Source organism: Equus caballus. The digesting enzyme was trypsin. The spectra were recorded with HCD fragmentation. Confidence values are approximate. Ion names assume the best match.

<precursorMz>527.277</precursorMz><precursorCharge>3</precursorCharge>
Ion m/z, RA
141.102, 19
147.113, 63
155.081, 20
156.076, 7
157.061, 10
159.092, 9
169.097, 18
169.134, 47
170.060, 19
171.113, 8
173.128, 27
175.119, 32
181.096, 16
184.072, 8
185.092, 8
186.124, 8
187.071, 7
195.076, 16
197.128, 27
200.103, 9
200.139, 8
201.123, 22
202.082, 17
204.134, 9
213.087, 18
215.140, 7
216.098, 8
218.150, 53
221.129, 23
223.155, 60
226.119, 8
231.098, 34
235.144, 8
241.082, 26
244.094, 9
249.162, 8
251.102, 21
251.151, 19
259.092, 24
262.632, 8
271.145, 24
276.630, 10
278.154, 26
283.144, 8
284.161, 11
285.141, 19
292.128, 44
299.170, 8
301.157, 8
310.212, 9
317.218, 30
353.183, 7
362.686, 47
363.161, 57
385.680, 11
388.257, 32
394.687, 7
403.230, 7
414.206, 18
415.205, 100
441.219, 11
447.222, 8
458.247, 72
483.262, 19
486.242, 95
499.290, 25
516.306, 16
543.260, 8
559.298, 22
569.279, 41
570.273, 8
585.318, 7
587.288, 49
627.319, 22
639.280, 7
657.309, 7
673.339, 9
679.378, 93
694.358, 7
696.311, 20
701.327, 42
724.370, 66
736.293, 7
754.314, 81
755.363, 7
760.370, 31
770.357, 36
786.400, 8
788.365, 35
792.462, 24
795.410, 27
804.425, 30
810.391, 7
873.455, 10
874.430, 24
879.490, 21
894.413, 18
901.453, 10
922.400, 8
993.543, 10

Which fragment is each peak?
| m/z | ion |
|---|---|
| 147.113 | y1+ |
| 200.139 | y2-H2O+ |
| 201.123 | y2-NH3+ |
| 218.150 | y2+ |
| 285.141 | b6-H2O++ |
| 299.170 | int QAV |
| 301.157 | b3+ |
| 317.218 | y3+ |
| 385.680 | b8-H2O++ |
| 388.257 | y4+ |
| 394.687 | b8++ |
| 415.205 | b4+ |
| 458.247 | a5+ |
| 486.242 | b5+ |
| 499.290 | y5-NH3+ |
| 516.306 | y5+ |
| 559.298 | a6+ |
| 569.279 | b6-H2O+ |
| 587.288 | b6+ |
| 673.339 | b13-NH3++ |
| 679.378 | y6+ |
| 701.327 | b7+ |
| 760.370 | a8+ |
| 770.357 | b8-H2O+ |
| 788.365 | b8+ |
| 792.462 | y7+ |
| 873.455 | a9+ |
| 879.490 | y8+ |
| 901.453 | b9+ |
| 993.543 | y9+ |

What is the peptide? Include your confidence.
1. RGSNATNSLYQAVAK [0.99]

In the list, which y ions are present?
y1, y2, y3, y4, y5, y6, y7, y8 and y9.

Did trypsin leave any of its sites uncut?
Missed cleavage count: 1; located after R1.